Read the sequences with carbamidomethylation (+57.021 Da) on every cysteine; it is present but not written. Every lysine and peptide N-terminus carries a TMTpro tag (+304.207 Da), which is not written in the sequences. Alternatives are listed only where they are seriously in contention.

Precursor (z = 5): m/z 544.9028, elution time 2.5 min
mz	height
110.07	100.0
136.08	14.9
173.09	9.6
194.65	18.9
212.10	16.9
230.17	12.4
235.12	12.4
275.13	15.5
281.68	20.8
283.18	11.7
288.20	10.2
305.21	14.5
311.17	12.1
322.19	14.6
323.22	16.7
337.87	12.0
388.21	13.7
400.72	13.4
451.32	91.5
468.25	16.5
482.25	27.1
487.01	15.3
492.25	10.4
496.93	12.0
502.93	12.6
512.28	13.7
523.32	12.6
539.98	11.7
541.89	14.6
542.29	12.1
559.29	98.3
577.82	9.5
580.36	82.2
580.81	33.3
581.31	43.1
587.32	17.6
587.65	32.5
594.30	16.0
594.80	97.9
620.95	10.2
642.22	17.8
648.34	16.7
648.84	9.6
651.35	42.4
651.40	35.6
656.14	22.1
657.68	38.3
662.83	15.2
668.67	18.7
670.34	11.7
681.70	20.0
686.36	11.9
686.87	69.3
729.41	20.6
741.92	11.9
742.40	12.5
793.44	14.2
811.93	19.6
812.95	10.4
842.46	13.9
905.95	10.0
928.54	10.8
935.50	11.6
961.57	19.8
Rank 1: RD(-h2o)QNYPGAIAIHHPNVAEK, 0.85; or something unlisted, 0.15
Mass error: -1.0 ppm; Organism: Achromobacter lyticus; Neutral mass: 2719.478 Da
Interpreted peaks:
- 110.07: H immonium
- 559.29: b7²⁺
- 594.80: b8²⁺
- 451.32: y1
- 580.36: y2
- 686.87: b10²⁺
- 651.35: b9²⁺
- 657.68: b15³⁺
- 651.40: y3
- 587.65: b13³⁺ isotope
- 482.25: b5²⁺
- 281.68: y2-H2O²⁺
- 961.57: y6
- 811.93: b12²⁺
- 587.32: b13³⁺
- 212.10: internal PN
- 275.13: internal HH
- 136.08: Y immonium
- 322.19: internal AIH
- 305.21: tag ion
- 388.21: internal IHH
- 400.72: b4²⁺
- 523.32: internal PGAIAI

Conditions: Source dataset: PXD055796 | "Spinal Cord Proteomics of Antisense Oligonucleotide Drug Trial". The sample is from Homo sapiens. The sample: run type: fraction series; material: spinal cord tissue; extract: high-pH reversed-phase peptide fraction; fraction: 86. Proteolysis was carried out with trypsin. The peptide ions were fragmented by HCD; the mass spectrometer was Orbitrap Astral.